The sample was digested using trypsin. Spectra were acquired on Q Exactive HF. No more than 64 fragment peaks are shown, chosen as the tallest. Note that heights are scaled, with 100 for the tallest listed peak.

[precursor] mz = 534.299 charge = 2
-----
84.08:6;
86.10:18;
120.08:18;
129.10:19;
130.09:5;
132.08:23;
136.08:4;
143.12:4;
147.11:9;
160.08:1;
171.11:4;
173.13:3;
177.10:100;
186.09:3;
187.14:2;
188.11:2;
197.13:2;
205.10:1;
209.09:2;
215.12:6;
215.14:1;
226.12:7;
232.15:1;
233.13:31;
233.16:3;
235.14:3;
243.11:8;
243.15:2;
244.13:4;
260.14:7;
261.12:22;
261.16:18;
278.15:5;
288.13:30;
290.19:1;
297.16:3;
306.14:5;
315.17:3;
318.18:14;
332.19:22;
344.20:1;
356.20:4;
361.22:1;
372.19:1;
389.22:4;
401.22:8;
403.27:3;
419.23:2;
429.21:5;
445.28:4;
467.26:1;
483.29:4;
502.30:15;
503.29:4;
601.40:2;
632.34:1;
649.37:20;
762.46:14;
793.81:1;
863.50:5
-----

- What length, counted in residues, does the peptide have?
  Its length is 9 residues.

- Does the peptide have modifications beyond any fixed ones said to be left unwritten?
  Yes, the peptide carries carbamidomethylation on the N-terminus.

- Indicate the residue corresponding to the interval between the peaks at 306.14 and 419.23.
  The peaks are 113.09 apart, matching leucine or isoleucine (L/I) with residue mass 113.08.

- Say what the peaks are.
  147.11 is y1 +K; 261.16 is y2 +N; 332.19 is y3 +A; 445.28 is y4 +I; 502.30 is y5 +G; 649.37 is y6 +F; 762.46 is y7 +L; 863.50 is y8 +T; 205.10 is b1 +(cam)-F; 306.14 is b2 +T; 419.23 is b3 +L; 129.10 is y1-H2O; 130.09 is y1-NH3; 243.15 is y2-H2O; 244.13 is y2-NH3; 315.17 is y3-NH3; 632.34 is y6-NH3; 288.13 is b2-H2O; 401.22 is b3-H2O; 177.10 is a1; 278.15 is a2; 143.12 is internal GI-CO; 171.11 is internal GI; 187.14 is internal TL-CO; 197.13 is internal TL-H2O; 215.14 is internal TL; 318.18 is internal LFG; 356.20 is internal GIAN; 389.22 is internal FGIA; 84.08 is Imm-K-NH3; 86.10 is Imm-L/I; 120.08 is Imm-F

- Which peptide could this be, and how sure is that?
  {"(cam)-FTLFGIANK": "85%"}

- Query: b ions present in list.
  b1, b2 and b3.

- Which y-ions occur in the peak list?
  y1, y2, y3, y4, y5, y6, y7 and y8.